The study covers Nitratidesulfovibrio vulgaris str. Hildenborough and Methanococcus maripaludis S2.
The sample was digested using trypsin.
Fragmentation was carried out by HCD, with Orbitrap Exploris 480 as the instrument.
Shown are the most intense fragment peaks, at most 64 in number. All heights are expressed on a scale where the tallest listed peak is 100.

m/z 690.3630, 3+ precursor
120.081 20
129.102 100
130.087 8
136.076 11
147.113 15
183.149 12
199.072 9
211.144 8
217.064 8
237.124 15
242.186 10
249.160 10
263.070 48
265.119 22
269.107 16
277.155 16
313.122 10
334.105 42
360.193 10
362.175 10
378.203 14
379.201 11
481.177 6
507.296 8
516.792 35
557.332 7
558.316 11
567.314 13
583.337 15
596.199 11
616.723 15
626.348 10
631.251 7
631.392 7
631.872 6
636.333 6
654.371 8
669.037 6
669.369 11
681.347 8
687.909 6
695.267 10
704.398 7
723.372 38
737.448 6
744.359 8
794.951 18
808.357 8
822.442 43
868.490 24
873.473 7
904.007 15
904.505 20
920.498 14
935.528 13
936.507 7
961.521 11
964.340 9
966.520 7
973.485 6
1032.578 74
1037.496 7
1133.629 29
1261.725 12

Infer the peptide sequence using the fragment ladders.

Precursor (3+) at m/z 690.3630: neutral mass 2068.067 Da.

For the y series, read from the C-terminus and start from water plus a proton (19.018):
y1 147.113: +128.095 = K
y3 379.201: +232.088 = a gap (could be M + T, in either order)
y4 507.296: +128.095 = K
y5 636.333: +129.037 = E
y6 723.372: +87.039 = S
y7 822.442: +99.070 = V
y8 935.528: +113.086 = L/I
y9 1032.578: +97.050 = P
y10 1133.629: +101.051 = T
y11 1261.725: +128.096 = K
MH+ - last y ion: 807.35 = residues not identified by this step

b series, N-terminal residue first, counted from a proton (1.007):
b2 263.070: +262.063 = a gap (could be D + M(+15.99), or M + M, in either order)
b3 334.105: +71.035 = A
b4 481.177: +147.072 = F
b5 596.199: +115.022 = D
b6 695.267: +99.068 = V
b7 808.357: +113.090 = L/I
b9 1037.496: +229.139 = a gap (could be K + T, in either order)

Reading, N- to C-terminus: [262.063]AFDVLKTPLVSEK[232.088]K (unresolved stretches are given as masses). I and L are not distinguished.

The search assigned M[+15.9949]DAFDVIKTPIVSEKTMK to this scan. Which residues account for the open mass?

M[+15.9949]D weighs 262.062, for the gap of 262.063.
TM weighs 232.088, for the gap of 232.088.
Peptide mass: 2068.058 Da (calculated).

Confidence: secure, 99%
Assignments:
120.081 immonium F
129.102 y1-H2O
130.087 y1-NH3
147.113 y1
183.149 internal-PI-CO
199.072 b2-CH4SO
211.144 internal-PI
242.186 internal-IK
263.070 b2
334.105 b3
362.175 y3-NH3
379.201 y3
481.177 b4
507.296 y4
516.792 y9²⁺
558.316 y10-H2O²⁺
567.314 y10²⁺
596.199 b5
636.333 y5
687.909 y12²⁺
695.267 b6
723.372 y6
737.448 y13²⁺
744.359 b7-CH4SO
794.951 y14²⁺
808.357 b7
822.442 y7
868.490 y15²⁺
904.007 y16²⁺
904.505 y16²⁺ isotope
935.528 y8
961.521 y17²⁺
1032.578 y9
1037.496 b9
1133.629 y10
1261.725 y11